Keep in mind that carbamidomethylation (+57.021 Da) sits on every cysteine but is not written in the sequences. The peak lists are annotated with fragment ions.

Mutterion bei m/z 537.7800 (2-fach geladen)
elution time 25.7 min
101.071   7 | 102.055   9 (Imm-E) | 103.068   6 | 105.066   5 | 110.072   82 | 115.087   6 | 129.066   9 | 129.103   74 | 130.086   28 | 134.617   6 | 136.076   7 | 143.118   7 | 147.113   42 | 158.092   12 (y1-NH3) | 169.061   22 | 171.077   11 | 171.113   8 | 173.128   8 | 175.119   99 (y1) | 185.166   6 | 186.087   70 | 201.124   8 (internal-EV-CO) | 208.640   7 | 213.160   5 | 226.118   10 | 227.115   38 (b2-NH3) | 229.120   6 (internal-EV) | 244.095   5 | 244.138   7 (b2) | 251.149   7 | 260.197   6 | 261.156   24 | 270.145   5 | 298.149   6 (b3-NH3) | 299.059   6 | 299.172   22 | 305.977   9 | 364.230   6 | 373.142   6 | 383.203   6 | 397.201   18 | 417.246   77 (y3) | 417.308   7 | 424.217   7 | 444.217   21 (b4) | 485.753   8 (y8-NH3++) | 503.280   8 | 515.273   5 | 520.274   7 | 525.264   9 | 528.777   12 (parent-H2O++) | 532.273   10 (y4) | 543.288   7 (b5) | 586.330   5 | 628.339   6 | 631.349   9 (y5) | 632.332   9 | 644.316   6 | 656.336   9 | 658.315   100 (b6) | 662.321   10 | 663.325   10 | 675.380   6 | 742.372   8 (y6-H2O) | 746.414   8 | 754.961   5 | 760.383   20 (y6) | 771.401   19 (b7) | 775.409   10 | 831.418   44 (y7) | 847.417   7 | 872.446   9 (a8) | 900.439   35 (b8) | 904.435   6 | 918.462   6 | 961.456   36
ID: SRAEVDLER [high, 99%]
Calculated mass: 1073.5465 Da; Precursor mass error: -1.0 ppm; Share of listed intensity explained: 43%; Cleavages seen: 7 of 8; Protein match: GMP reductase 1 (GMPR, P36959); Protein's organism: Homo sapiens; Measured neutral mass: 1073.545 Da

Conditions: The sample was sourced from Homo sapiens. Sample details: run type: fraction series; material: kidney cortex biopsy, pooled; fraction: gel slice 16. Enzymatic digestion was performed using trypsin. The mass spectrometer used for acquisition was Q Exactive HF.